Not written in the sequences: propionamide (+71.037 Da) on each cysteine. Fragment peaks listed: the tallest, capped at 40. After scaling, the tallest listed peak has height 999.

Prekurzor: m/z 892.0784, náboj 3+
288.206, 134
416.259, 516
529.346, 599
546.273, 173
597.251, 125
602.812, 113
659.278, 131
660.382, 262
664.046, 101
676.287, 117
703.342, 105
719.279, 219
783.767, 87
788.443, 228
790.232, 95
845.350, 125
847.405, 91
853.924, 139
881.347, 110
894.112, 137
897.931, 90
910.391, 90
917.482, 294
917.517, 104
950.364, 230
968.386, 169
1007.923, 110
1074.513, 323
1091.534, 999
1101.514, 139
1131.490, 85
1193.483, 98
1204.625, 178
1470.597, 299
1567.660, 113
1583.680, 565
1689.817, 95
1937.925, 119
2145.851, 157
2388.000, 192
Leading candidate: WTCTSSGSSPQYNICEQMIQIR - almost certain, 99%
Chemical formula: C112H176N32O38S3 | Calculated mass: 2673.1985 Da | Mass error: +5.5 ppm | Explained intensity: 75% | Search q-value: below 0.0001 | Protein: Cytoplasmic FMR1-interacting protein 1 (CYFIP1, Q7L576) | Species: Homo sapiens | Measured neutral mass: 2673.213 Da
Peak annotations:
m/z 288.206: y(2)
m/z 416.259: y(3)
m/z 529.346: y(4)
m/z 546.273: y(8)^2
m/z 602.812: y(9)^2
m/z 660.382: y(5)
m/z 719.279: b(6)-18
m/z 788.443: y(6)
m/z 853.924: y(13)^2
m/z 881.347: b(8)
m/z 917.482: y(7)
m/z 950.364: b(9)-18
m/z 968.386: b(9)
m/z 1074.513: y(8)-17
m/z 1091.534: y(8)
m/z 1193.483: b(11)
m/z 1204.625: y(9)
m/z 1470.597: b(13)
m/z 1583.680: b(14)
m/z 1689.817: y(13)-17
m/z 1937.925: y(16)
m/z 2145.851: b(18)

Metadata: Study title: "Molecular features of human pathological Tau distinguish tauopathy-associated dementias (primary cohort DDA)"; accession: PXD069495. The sample was sourced from Homo sapiens. Sample conditions: material: cerebral cortex; clinical group: Alzheimer disease; extract: sarkosyl-insoluble fraction. Digestion protease: trypsin. The instrument used was timsTOF Pro.